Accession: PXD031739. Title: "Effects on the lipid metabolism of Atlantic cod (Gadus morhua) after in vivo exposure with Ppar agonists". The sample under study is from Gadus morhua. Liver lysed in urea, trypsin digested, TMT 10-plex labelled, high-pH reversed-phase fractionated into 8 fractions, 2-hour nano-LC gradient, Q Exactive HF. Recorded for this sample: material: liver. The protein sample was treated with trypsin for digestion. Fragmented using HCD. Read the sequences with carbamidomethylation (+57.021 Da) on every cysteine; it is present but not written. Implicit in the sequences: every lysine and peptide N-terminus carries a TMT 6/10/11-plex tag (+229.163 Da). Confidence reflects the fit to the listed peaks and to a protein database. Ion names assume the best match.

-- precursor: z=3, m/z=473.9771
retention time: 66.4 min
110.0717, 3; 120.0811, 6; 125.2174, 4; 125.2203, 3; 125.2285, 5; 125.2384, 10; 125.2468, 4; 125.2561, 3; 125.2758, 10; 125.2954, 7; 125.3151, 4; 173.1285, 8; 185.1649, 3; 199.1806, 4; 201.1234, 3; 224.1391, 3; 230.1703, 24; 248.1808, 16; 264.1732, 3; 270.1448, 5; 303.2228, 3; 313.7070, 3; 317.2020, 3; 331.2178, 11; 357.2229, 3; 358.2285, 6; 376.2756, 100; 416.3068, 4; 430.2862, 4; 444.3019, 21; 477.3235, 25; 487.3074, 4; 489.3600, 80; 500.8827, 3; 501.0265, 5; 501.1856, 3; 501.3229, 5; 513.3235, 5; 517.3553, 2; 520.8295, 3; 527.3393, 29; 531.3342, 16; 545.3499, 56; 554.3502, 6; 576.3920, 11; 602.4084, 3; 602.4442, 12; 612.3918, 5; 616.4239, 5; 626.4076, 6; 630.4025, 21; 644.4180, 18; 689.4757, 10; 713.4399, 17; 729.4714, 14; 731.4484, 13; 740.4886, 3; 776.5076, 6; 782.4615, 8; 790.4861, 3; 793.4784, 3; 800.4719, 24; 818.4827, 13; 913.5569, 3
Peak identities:
376.2756,y1
489.3600,y2
545.3499,b3
527.3393,b3-18
230.1703,intact tag
800.4719,b6-18
444.3019,b2
644.4180,b4
713.4399,b5-18
818.4827,b6
731.4484,b5
602.4442,y3
331.2178,b1
689.4757,y4
173.1285,TV-28 internal
626.4076,b4-18
776.5076,y5
616.4239,a4
416.3068,a2
201.1234,TV internal
790.4861,a6
913.5569,b7-18
303.2228,a1
517.3553,a3
Interpretation: TITVSSLIK 99%
PTMs: only the fixed ones
Formula: C59[13C]8H120N12[15N]2O18
Theoretical neutral mass: 1418.9114 Da
Mass error: -1.4 ppm
Backbone bonds with an ion: 8 of 8
Protein match: Activated leukocyte cell adhesion molecule a (alcama, A0A8C5CDI8)
Location: 478-486
Protein's organism: Gadus morhua
Precursor neutral mass: 1418.909 Da
Stretches of unproven order: none
Apparently also in the isolation window: SLTVVLVTK, 3+, precursor 473.32. Ions: b2 430.2862, y2 477.3235, b3 531.3342, y3 576.3920, b4 630.4025, b5 729.4714